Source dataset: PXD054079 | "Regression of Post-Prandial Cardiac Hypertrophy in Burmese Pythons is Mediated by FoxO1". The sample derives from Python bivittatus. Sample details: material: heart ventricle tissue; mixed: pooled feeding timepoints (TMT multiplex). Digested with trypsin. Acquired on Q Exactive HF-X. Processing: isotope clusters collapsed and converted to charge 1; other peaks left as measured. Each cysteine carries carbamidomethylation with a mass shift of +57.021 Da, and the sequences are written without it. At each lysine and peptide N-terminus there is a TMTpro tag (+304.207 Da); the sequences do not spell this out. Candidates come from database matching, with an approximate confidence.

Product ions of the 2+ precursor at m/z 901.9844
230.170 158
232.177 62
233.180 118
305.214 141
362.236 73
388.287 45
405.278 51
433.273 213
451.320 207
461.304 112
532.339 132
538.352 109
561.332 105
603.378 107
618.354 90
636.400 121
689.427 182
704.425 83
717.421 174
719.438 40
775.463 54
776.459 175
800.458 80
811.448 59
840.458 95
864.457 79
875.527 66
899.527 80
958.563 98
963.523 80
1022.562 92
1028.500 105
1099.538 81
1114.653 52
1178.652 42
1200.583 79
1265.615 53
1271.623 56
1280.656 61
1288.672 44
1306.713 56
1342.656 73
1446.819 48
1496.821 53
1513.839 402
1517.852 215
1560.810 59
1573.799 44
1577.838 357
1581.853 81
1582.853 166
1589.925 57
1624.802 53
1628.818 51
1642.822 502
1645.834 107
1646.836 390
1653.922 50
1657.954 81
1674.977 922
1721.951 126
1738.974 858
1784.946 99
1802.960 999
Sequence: GVAATAGCSGESK
Match confidence: 90%
Monoisotopic mass: 1801.9489 Da; Intensity explained: 26%; Bonds covered: 9 of 12; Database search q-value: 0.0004; Precursor neutral mass: 1801.954 Da
Matched peaks: intact tag 305.214, b1 362.236, y1 451.320, b2 461.304, b3 532.339, y2 538.352, b4 603.378, b5 704.425, b6 775.463, y5 811.448, y7 1028.500, y8 1099.538, y9 1200.583, b11 1265.615, y10 1271.623, y11 1342.656, precursor 1802.960